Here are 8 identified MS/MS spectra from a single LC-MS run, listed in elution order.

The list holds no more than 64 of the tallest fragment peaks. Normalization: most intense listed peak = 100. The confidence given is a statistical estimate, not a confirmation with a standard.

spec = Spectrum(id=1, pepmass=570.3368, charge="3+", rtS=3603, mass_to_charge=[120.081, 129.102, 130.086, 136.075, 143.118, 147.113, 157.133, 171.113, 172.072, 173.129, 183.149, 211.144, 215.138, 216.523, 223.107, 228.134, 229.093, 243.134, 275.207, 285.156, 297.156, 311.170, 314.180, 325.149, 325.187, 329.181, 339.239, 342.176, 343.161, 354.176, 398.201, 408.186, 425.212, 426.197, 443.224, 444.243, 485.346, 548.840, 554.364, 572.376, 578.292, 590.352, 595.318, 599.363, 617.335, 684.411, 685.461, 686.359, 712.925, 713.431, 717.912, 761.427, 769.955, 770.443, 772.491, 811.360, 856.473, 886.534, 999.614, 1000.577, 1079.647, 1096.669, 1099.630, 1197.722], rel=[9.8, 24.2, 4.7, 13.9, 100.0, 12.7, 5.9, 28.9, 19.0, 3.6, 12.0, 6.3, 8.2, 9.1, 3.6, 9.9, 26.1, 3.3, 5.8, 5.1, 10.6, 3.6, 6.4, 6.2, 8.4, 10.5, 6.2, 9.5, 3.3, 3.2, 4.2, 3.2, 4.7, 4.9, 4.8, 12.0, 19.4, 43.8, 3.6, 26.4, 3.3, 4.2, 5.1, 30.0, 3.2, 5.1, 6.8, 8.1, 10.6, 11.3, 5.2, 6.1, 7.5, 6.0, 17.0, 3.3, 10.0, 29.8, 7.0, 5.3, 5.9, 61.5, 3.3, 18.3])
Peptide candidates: {"GLNGGITPLNSISPLKK": "99%"}
Protein's organism: Mus musculus; Order not fixed by the main ion series: G1-L2, G5-I6, P14-L15
Interpreted peaks: y1-H2O 129.102 | y1-NH3 130.086 | a2 143.118 | y1 147.113 | b2 171.113 | int. NG 172.072 | int. PL-CO 183.149 | int. PL 211.144 | int. IT 215.138 | int. LN 228.134 | int. NGG 229.093 | y2 275.207 | b3 285.156 | a4 314.180 | b4-NH3 325.149 | int. PLN 325.187 | int. GGIT 329.181 | int. PLK 339.239 | b4 342.176 | y4 485.346 | y10^2 548.840 | y5-H2O 554.364 | y5 572.376 | y11-H2O^2 590.352 | b7-H2O 595.318 | y11^2 599.363 | y13^2 684.411 | y6 685.461 | y14^2 712.925 | y14^2 iso1 713.431 | y15-NH3^2 761.427 | y15^2 769.955 | y7 772.491 | y8 886.534 | y9 999.614 | y10-NH3 1079.647 | y10 1096.669 | y11 1197.722

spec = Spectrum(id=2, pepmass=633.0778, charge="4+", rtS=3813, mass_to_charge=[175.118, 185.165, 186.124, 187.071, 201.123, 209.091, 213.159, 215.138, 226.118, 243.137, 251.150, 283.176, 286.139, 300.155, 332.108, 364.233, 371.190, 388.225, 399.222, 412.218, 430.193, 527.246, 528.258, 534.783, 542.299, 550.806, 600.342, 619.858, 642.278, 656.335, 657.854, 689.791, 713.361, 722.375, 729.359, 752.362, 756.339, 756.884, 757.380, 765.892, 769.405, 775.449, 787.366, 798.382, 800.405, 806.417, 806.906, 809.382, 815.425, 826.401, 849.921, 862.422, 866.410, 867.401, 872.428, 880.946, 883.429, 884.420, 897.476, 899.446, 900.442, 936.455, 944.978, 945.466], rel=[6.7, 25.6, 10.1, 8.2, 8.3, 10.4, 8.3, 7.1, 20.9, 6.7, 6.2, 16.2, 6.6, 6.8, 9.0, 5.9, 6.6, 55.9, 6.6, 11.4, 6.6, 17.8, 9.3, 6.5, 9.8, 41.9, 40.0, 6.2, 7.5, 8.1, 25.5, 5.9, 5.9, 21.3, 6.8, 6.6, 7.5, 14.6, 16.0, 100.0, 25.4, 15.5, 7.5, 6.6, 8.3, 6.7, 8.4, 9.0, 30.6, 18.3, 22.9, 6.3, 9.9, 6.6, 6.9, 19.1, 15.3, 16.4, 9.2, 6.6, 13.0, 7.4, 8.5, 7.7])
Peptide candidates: {"IVGELEQMVSEDVPLDHRVHAR": "99%"}
Protein's organism: Mus musculus; Order not fixed by the main ion series: I1-V2, G3-E4, L5-E6, P14-D16, H17-A21
Interpreted peaks: y1 175.118 | a2 185.165 | int. GE 187.071 | b2 213.159 | int. VGE 286.139 | int. GEL 300.155 | int. SED 332.108 | int. LEQ 371.190 | y6^2 388.225 | b4 399.222 | y9-NH3^2 542.299 | y9^2 550.806 | y10^2 600.342 | y11^2 657.854 | y12^2 722.375 | y13-H2O^2 756.884 | y13-NH3^2 757.380 | y13^2 765.892 | b7 769.405 | y6 775.449 | y14-H2O^2 806.417 | y14-NH3^2 806.906 | y14^2 815.425 | y15-NH3^2 872.428 | y15^2 880.946 | b8-NH3 883.429 | b8 900.442 | y16-NH3^2 936.455 | y16^2 944.978

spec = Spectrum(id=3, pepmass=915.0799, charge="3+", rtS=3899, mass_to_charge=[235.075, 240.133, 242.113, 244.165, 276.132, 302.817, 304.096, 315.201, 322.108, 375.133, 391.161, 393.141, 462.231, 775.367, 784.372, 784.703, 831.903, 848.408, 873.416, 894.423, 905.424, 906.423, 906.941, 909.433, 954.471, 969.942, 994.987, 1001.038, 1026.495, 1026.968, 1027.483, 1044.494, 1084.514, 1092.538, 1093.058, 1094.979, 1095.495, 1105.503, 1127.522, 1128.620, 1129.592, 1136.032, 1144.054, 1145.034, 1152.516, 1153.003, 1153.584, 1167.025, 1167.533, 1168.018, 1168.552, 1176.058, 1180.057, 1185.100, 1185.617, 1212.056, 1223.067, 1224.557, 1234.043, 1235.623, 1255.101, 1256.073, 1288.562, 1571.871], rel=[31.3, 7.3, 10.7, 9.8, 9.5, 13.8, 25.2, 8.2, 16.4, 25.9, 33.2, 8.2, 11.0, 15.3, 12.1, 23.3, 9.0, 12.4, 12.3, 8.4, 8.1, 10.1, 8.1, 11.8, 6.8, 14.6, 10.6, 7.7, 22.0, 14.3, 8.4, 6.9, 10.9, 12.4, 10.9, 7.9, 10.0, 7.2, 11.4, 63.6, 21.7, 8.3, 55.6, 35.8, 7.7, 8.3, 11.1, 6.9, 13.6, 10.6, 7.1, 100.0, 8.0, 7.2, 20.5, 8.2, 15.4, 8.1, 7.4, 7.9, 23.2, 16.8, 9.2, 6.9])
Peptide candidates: {"SM(ox)SAPSDLEM(ox)IGNEDLEFTRANQR": "90%"}
Protein's organism: Mus musculus; Order not fixed by the main ion series: S1-M2, S6-D7, G12-R24
Interpreted peaks: b2 235.075 | b3-H2O 304.096 | b3 322.108 | b4-H2O 375.133 | b4 393.141 | y13^2 775.367 | y14^2 831.903 | y15^2 905.424 | y16^2 969.942 | y17^2 1026.495 | y19^2 1127.522 | y20-CH4SO^2 1144.054 | y20-H2O^2 1167.025 | y20-NH3^2 1167.533 | y20^2 1176.058 | y22^2 1255.101

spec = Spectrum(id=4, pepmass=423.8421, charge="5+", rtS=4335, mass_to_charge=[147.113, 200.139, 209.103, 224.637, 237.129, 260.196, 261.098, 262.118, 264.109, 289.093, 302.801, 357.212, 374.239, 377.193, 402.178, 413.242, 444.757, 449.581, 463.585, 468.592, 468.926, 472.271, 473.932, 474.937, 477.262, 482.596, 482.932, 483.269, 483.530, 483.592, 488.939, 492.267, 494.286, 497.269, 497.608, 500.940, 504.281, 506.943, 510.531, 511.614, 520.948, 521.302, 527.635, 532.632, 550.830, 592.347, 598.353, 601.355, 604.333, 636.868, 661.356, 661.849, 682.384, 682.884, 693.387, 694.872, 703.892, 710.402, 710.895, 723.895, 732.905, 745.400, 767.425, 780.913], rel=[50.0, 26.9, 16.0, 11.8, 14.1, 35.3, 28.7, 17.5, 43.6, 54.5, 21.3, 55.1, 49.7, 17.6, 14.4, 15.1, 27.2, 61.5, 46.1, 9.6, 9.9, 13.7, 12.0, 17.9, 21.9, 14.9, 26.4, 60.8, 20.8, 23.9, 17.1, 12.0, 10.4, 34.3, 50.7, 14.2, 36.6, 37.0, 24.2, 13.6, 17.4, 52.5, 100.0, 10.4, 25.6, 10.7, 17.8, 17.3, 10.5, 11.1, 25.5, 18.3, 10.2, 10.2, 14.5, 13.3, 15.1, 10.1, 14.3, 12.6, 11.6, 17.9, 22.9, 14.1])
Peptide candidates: {"NAHLVSLRRFLDTAFNLK": "90%"}
Protein's organism: Mus musculus; Order not fixed by the main ion series: N1-H3, L4-V5, S6-D12
Interpreted peaks: y1 147.113 | y2 260.196 | y3-NH3 357.212 | y3 374.239 | b12^3 474.937 | y4-NH3 504.281 | y4 521.302 | y13^3 527.635 | y5 592.347 | y15^3 598.353 | y10-NH3^2 604.333 | y11-NH3^2 682.384 | y11-NH3^2 iso1 682.884 | y6 693.387

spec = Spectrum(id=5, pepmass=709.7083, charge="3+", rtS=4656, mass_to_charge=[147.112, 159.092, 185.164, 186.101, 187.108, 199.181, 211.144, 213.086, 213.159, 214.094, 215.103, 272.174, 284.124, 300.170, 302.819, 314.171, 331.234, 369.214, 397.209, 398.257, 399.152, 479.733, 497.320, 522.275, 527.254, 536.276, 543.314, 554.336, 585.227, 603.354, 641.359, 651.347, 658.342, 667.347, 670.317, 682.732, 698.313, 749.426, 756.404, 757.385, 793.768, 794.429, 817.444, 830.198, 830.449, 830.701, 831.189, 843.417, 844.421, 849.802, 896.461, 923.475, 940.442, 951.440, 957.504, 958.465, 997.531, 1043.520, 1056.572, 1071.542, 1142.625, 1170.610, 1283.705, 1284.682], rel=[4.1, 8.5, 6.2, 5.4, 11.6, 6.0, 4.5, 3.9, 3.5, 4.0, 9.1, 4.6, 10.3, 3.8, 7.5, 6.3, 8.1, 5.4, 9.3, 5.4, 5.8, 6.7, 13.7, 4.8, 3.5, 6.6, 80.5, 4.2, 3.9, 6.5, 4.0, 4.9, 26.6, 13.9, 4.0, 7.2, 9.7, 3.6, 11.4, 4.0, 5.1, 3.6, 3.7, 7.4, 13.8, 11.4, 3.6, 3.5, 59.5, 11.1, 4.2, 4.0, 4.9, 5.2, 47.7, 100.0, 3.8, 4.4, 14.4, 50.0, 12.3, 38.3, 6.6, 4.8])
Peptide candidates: {"GRIAVGSDSDLVIWDPDALK": "99%"}
Protein's organism: Mus musculus; Order not fixed by the main ion series: G1-V5, S7-D8, P16-D17, A18-L19
Interpreted peaks: y1 147.112 | Imm-W 159.092 | int. LV-CO 185.164 | int. DP 213.086 | int. LV 213.159 | int. IW-CO 272.174 | int. PDA 284.124 | int. IW 300.170 | y3 331.234 | int. PDAL 397.209 | int. DPDA 399.152 | b10^2 479.733 | b5 497.320 | b11^2 536.276 | y5 543.314 | b6 554.336 | y6 658.342 | b8 756.404 | y7 844.421 | b10-H2O 940.442 | y8 957.504 | b10 958.465 | y9 1056.572 | b11 1071.542 | b12 1170.610 | b13 1283.705 | y11 1284.682

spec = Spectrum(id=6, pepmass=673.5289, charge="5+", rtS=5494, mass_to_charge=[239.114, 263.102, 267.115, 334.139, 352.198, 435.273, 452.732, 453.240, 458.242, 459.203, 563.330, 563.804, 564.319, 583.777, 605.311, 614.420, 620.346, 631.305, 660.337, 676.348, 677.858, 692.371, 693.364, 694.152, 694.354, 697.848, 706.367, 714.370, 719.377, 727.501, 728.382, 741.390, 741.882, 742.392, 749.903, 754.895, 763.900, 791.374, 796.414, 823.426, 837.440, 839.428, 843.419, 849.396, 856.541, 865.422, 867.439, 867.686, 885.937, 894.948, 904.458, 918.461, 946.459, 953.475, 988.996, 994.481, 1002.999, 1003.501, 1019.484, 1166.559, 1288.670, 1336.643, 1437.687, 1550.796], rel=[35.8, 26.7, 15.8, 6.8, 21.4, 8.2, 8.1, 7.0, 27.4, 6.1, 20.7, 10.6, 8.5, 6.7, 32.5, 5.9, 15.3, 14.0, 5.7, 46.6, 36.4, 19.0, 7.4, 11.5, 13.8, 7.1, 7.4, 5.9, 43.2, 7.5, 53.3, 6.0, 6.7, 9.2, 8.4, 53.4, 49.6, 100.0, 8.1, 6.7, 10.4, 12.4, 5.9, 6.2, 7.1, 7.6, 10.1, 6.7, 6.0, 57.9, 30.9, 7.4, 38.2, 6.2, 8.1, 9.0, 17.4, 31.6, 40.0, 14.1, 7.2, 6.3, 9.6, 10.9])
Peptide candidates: {"STWRFHLDLTHPVEDGIFDSGNFEQFLR": "90%"}
Protein's organism: Mus musculus; Order not fixed by the main ion series: S1-H11, P12-G16, F18-G21, F26-R28
Interpreted peaks: y3 435.273 | y4 563.330 | b16^3 631.305 | b5-H2O 660.337 | y5 692.371 | b11^2 697.848 | y6 839.428 | b16^2 946.459 | y7 953.475 | b17-NH3^2 994.481 | b17^2 1002.999 | b17^2 iso1 1003.501 | b23^2 1336.643

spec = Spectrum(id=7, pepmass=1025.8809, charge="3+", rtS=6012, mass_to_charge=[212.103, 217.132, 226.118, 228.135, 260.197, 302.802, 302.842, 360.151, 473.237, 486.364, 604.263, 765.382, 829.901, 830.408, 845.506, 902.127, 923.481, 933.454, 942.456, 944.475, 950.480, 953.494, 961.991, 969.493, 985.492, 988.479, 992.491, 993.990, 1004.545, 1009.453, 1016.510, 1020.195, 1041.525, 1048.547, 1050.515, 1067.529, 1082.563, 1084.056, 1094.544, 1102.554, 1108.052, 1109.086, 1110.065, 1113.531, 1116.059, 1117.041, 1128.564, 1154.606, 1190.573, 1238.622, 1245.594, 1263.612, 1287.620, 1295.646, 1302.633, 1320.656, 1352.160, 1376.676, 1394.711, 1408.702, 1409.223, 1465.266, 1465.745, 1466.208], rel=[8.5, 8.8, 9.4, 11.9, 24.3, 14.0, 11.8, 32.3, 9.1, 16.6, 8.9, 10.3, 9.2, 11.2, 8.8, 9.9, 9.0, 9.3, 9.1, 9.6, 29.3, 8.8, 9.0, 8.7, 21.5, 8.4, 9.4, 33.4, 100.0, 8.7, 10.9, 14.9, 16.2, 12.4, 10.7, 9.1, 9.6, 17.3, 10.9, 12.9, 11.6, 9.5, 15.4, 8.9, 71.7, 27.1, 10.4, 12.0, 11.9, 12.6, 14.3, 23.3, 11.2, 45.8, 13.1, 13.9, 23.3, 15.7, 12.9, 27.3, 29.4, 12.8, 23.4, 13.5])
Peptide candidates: {"ARNM(ox)EEEVAITRIEQLSPFPFDLLLK": "90%"}
Protein's organism: Mus musculus; Order not fixed by the main ion series: A1-I13, Q15-L16, P18-F19, P20-D22
Interpreted peaks: y2 260.197 | int. PFD 360.151 | int. PFDL 473.237 | y4 486.364 | b13^2 765.382 | b14^2 829.901 | b14^2 iso1 830.408 | y7 845.506 | b16^2 950.480 | b17-NH3^2 985.492 | b17^2 993.990 | prec-CH4SO^3 1004.545 | prec-NH3^3 1020.195 | b19^2 1116.059 | b22^2 1295.646 | b23^2 1352.160 | b24^2 1408.702 | b25^2 1465.266

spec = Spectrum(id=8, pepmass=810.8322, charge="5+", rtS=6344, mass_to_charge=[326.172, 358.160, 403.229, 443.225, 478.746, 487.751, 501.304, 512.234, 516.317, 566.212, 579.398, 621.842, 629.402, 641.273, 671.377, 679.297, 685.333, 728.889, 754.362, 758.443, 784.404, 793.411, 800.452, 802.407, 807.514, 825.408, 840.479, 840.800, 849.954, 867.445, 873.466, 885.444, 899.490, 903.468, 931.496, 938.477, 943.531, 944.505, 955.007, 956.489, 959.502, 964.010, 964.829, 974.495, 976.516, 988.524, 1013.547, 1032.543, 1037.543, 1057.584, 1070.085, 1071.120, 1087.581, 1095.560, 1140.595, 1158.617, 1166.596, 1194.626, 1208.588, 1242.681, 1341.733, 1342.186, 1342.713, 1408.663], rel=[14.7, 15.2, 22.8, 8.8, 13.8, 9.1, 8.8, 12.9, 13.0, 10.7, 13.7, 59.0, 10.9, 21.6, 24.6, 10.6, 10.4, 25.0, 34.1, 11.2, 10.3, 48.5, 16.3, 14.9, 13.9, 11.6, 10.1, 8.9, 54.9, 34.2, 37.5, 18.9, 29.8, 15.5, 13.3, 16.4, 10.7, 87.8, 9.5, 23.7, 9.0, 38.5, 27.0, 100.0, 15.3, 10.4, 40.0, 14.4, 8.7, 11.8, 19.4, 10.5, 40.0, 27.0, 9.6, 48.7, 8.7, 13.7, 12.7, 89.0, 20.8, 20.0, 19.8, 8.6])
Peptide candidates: {"KTVTAWDTAIAPLDGEELIVEVLEDVPLTMHNFVRK": "99%"}
Protein's organism: Mus musculus; Order not fixed by the main ion series: K1-A5, W6-D7, T8-A9, P12-L18, P27-L28, H31-K36
Interpreted peaks: int. PLD 326.172 | int. LED 358.160 | b8-H2O^2 443.225 | b9-H2O^2 478.746 | b9^2 487.751 | b5 501.304 | int. PLDGE 512.234 | y10^2 621.842 | y11^2 671.377 | y12^2 728.889 | b7-H2O 784.404 | y13^2 793.411 | y6 800.452 | b7 802.407 | y14^2 849.954 | b8-H2O 885.444 | y15^2 899.490 | y7 931.496 | y16-H2O^2 955.007 | b18^2 956.489 | y16^2 964.010 | b9 974.495 | y26^3 988.524 | y17^2 1013.547 | y8 1032.543 | y18^2 1070.085 | b10 1087.581 | b11-H2O 1140.595 | b11 1158.617 | y10 1242.681

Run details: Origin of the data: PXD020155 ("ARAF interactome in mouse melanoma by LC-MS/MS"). Sample: Mus musculus. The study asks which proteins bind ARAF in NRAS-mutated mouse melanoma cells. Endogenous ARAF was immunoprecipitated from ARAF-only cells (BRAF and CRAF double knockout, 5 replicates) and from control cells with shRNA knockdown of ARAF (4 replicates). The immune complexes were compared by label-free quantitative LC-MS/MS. The sample: strain: NRAS-mutated mouse melanoma cells; material: cultured melanoma cells; medium: HAM F-12 with 10% fetal bovine serum; extract: anti-ARAF immunoprecipitation, on-bead tryptic digest. Enzyme: trypsin. Tandem mass spectra were obtained on Q Exactive HF-X by means of HCD fragmentation.